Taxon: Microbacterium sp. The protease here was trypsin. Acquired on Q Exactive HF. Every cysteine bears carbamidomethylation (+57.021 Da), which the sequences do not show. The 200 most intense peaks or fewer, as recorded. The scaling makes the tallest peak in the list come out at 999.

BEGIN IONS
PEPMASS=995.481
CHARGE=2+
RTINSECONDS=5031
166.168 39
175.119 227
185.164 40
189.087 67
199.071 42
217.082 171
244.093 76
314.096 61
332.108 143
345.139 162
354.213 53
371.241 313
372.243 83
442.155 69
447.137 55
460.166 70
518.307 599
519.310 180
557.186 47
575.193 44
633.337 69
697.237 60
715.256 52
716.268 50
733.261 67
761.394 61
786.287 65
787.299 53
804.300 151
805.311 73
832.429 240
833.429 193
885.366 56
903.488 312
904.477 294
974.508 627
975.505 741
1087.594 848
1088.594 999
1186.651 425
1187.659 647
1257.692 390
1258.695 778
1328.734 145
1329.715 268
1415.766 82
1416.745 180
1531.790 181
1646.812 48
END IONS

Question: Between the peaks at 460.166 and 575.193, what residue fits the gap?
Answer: Gap: 115.027 | Match: aspartate (D) | Residue mass: 115.027

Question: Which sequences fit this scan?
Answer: GADTDDSAAVIAAAQDFPVR
Conf.: firm, 99%

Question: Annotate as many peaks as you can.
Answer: 1088.594: y10 isotope; 1087.594: y10; 975.505: y9 isotope; 974.508: y9; 518.307: y4; 1186.651: y11; 1257.692: y12; 371.241: y3; 832.429: y7; 175.119: y1; 833.429: y7 isotope; 519.310: y4 isotope; 217.082: int DT; 345.139: b4; 804.300: b9; 1328.734: y13; 332.108: int DTD; 372.243: y3 isotope; 1415.766: y14; 244.093: b3; 460.166: b5; 633.337: y5; 442.155: b5-H2O; 733.261: b8; 189.087: int DT-CO; 786.287: b9-H2O; 761.394: y6; 314.096: int DTD-H2O; 885.366: b10-H2O; 447.137: int DTDD; 354.213: y3-NH3; 715.256: b8-H2O; 557.186: b6-H2O; 575.193: b6; 199.071: int DT-H2O

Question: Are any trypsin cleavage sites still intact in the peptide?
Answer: No.

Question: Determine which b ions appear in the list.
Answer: b3, b4, b5, b6, b8 and b9.